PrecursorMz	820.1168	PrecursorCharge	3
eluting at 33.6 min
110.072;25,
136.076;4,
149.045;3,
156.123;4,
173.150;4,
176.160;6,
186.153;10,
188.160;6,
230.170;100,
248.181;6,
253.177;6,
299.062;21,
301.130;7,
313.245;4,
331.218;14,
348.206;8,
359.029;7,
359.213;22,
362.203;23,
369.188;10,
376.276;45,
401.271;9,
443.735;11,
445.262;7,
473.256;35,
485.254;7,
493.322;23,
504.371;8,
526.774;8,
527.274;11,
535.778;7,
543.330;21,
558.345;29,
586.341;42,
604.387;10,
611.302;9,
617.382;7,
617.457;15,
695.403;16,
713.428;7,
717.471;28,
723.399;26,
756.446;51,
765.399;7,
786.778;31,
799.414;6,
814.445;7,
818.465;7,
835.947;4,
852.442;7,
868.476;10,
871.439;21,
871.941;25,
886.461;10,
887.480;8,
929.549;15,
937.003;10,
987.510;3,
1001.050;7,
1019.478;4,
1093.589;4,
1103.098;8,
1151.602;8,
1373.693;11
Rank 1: [TMT6plex]-ENLHYTTVADRPDIK[Succinyl]K[TMT6plex] (90%)
Chemical formula: C103[13C]8H178N26[15N]2O34; Monoisotopic mass: 2457.3269 Da; Precursor mass error: +0.7 ppm; Matched intensity: 65%; Cleavages seen: 11 of 15; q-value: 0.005; Order taken from the database: T7-D10, P12-D13
Peaks accounted for:
110.072;25 (imm. H),
136.076;4 (imm. Y),
149.045;3 (unassigned),
156.123;4 (unassigned),
173.150;4 (unassigned),
176.160;6 (unassigned),
186.153;10 (unassigned),
188.160;6 (unassigned),
230.170;100 (intact tag),
248.181;6 (unassigned),
253.177;6 (unassigned),
299.062;21 (unassigned),
301.130;7 (int(HY)),
313.245;4 (unassigned),
331.218;14 (a1),
348.206;8 (unassigned),
359.029;7 (unassigned),
359.213;22 (b1),
362.203;23 (b4++),
369.188;10 (int(DRP)),
376.276;45 (y1),
401.271;9 (unassigned),
443.735;11 (b5++),
445.262;7 (a2),
473.256;35 (b2),
485.254;7 (b6-H2O++),
493.322;23 (unassigned),
504.371;8 (unassigned),
526.774;8 (unassigned),
527.274;11 (unassigned),
535.778;7 (b7-H2O++),
543.330;21 (y6++),
558.345;29 (a3),
586.341;42 (b3),
604.387;10 (y2),
611.302;9 (unassigned),
617.382;7 (unassigned),
617.457;15 (unassigned),
695.403;16 (a4),
713.428;7 (unassigned),
717.471;28 (y3),
723.399;26 (b4),
756.446;51 (unassigned),
765.399;7 (b11++),
786.778;31 (unassigned),
799.414;6 (unassigned),
814.445;7 (precursor-NH3+++),
818.465;7 (unassigned),
835.947;4 (unassigned),
852.442;7 (unassigned),
868.476;10 (y12++),
871.439;21 (b13++),
871.941;25 (b13++ isotope),
886.461;10 (b5),
887.480;8 (unassigned),
929.549;15 (y5),
937.003;10 (y13++),
987.510;3 (b6),
1001.050;7 (unassigned),
1019.478;4 (unassigned),
1093.589;4 (unassigned),
1103.098;8 (unassigned),
1151.602;8 (unassigned),
1373.693;11 (b10)

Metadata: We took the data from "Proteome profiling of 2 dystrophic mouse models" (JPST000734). Organism(s): Mus musculus. Sample conditions: strain: C57BL/6 background; material: tibialis anterior muscle; health: mixed: healthy and Duchenne muscular dystrophy models; time: 16 weeks of age; multiplexed genotypes: wild type, mdx, mdx52 (3 mice each); fraction: IEF fraction 65. The proteins underwent trypsin digestion. Instrument: Q Exactive; fragmentation: HCD.